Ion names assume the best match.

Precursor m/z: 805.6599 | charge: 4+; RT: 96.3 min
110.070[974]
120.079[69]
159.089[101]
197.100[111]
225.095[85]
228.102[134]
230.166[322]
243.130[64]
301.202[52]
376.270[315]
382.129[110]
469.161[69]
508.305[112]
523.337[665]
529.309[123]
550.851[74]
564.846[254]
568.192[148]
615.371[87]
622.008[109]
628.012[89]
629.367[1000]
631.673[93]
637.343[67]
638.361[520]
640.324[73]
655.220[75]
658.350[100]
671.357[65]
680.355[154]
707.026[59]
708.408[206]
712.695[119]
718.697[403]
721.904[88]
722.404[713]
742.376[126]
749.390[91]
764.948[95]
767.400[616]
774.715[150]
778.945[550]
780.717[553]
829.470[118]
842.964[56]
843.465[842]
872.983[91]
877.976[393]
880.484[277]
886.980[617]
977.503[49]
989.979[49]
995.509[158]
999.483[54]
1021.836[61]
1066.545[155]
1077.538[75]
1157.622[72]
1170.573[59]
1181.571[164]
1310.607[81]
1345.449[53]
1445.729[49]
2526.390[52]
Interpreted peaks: 110.070 is H immonium | 120.079 is F immonium | 159.089 is W immonium | 197.100 is internal SH-CO | 225.095 is internal SH | 230.166 is whole tag | 243.130 is internal IE | 301.202 is b1 | 376.270 is y1 | 382.129 is internal HQ(deam)D | 469.161 is internal SHQ(deam)D | 508.305 is b5^2 | 523.337 is y2 | 529.309 is b3 | 564.846 is b6^2 | 629.367 is b7^2 | 637.343 is b12^3 | 638.361 is y3 | 658.350 is b4 | 680.355 is b13^3 | 718.697 is b14^3 | 722.404 is b8^2 | 742.376 is b15^3 | 749.390 is y4-H2O | 767.400 is y4 | 778.945 is b9^2 | 780.717 is b16^3 | 843.465 is b10^2 | 877.976 is b11-H2O^2 | 880.484 is y5 | 886.980 is b11^2 | 977.503 is y6-H2O | 995.509 is y6 | 1066.545 is y7 | 1077.538 is b14^2 | 1170.573 is b16^2 | 1181.571 is y8 | 1310.607 is y9
Best hit: (tmt)-AVEEK(tmt)IEWLESHQ(deam)DADIEDFK(tmt)
ID confidence: 0.98
PTMs: a TMT 6/10/11-plex tag on the N-terminus, a TMT 6/10/11-plex tag on K5, deamidation on Q13 and a TMT 6/10/11-plex tag on K21; Monoisotopic mass: 3218.6592 Da; Precursor mass error: -15.1 ppm; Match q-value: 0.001; Source protein: Endoplasmic reticulum chaperone BiP (Hspa5, P20029); Residues: 598-618; Order not fixed by the main ion series: V2-E3

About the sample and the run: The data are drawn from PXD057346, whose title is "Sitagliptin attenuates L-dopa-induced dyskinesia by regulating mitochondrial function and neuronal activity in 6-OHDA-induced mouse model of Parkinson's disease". The sample comes from Mus musculus. Conditions of this sample: run type: fraction series; material: striatum; mixed conditions: vehicle + L-dopa and sitagliptin + L-dopa; fraction: fraction 11. Protein cleavage by trypsin. For these measurements the instrument was Orbitrap Exploris 240 and fragmentation was done by HCD.